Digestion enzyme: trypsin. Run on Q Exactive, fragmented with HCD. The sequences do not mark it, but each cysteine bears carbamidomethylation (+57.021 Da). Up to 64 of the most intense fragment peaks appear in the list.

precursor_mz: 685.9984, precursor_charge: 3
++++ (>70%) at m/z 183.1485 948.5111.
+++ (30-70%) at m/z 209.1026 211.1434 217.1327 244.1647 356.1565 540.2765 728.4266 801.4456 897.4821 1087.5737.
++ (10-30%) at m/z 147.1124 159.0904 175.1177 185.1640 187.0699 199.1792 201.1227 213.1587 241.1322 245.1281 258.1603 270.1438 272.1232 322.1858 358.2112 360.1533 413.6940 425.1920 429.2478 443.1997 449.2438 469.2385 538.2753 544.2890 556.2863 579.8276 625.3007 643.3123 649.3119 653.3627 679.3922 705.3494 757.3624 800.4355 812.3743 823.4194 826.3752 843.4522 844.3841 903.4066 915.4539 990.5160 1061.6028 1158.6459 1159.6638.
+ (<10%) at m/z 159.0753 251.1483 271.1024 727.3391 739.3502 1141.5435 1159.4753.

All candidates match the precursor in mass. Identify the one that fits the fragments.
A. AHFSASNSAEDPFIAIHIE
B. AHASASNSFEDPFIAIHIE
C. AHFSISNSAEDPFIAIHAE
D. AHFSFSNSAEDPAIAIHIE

Choice C, AHFSISNSAEDPFIAIHAE. Count the b and y ions that match: 2 for A, 1 for B, 14 for C and 2 for D.

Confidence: 0.99
Fragment assignments:
  209.10 b2+
  322.19 int(AIH)
  356.16 y3+
  358.21 int(PFI)
  360.15 int(DPF)
  413.69 b8-H2O++
  425.19 b4-H2O+
  429.25 int(PFIA)
  443.20 b4+
  449.24 y8++
  469.24 y4+
  538.28 b5-H2O+
  540.28 y5+
  556.29 b5+
  625.30 b6-H2O+
  643.31 b6+
  653.36 y6+
  679.39 int(PFIAIH)
  739.35 b7-H2O+
  757.36 b7+
  800.44 y7+
  826.38 b8-H2O+
  844.38 b8+
  897.48 y8+
  1141.54 y10+